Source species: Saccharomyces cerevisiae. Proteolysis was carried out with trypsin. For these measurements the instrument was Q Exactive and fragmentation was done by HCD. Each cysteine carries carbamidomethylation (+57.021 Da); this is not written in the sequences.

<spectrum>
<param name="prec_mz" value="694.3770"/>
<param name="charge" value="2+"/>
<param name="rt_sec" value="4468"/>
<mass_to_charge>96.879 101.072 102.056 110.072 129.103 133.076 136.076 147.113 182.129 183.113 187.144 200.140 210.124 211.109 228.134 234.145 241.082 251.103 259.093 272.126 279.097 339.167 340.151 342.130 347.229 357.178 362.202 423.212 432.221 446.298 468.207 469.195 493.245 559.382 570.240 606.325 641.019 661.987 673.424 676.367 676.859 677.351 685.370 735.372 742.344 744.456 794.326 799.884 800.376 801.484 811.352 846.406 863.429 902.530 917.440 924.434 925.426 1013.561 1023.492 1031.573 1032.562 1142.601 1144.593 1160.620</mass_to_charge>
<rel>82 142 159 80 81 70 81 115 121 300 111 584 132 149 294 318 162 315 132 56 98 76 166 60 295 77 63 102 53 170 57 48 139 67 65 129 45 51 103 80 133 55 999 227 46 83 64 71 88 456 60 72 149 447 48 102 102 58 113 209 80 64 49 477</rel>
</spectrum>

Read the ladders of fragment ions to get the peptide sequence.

Charge 2+ and m/z 694.3770 put the neutral mass of the precursor at 1386.739 Da.

With water plus a proton (19.018) as the starting point, the y ladder from the C-terminus reads:
y1 147.113: +128.095 = K
y2 234.145: +87.032 = S
y3 347.229: +113.084 = L/I
y4 446.298: +99.069 = V
y5 559.382: +113.084 = L/I
y6 673.424: +114.042 = N
y7 744.456: +71.032 = A
y8 801.484: +57.028 = G
y9 902.530: +101.046 = T
y10 1031.573: +129.043 = E
y11 1160.620: +129.047 = E
Subtract the last y ion from the whole peptide (MH+): 227.13 = possibly A + R, or L/I + N, or Q + V (order not shown)

Stepping through the b ions from the N-terminus, beginning from a proton (1.007):
b2 228.134: +227.127 = possibly A + R, or L/I + N, or Q + V (order not shown)
b3 357.178: +129.044 = E

Together the steps give (227.127 Da)EETGANLVLSK, with each open stretch written as its mass. L = Leu or Ile.

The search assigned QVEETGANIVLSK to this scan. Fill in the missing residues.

Gap 227.127 -> QV (227.127)
Total: 1386.735 Da calculated, 1386.739 Da from the precursor.

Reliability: confident
Matched peaks: 685.370 -> precursor-H2O++ | 200.140 -> a2 | 1160.620 -> y11 | 801.484 -> y8 | 902.530 -> y9 | 234.145 -> y2 | 347.229 -> y3 | 228.134 -> b2 | 1031.573 -> y10 | 446.298 -> y4 | 340.151 -> b3-NH3 | 241.082 -> int EE-H2O | 102.056 -> E immonium | 211.109 -> b2-NH3 | 101.072 -> a1 | 210.124 -> b2-H2O | 259.093 -> int EE | 147.113 -> y1 | 673.424 -> y6 | 925.426 -> b9-NH3 | 744.456 -> y7 | 129.103 -> y1-H2O | 357.178 -> b3 | 339.167 -> b3-H2O | 559.382 -> y5 | 570.240 -> b5-NH3 | 1142.601 -> y11-H2O | 811.352 -> b8-H2O | 1013.561 -> y10-H2O | 468.207 -> b4-H2O | 469.195 -> b4-NH3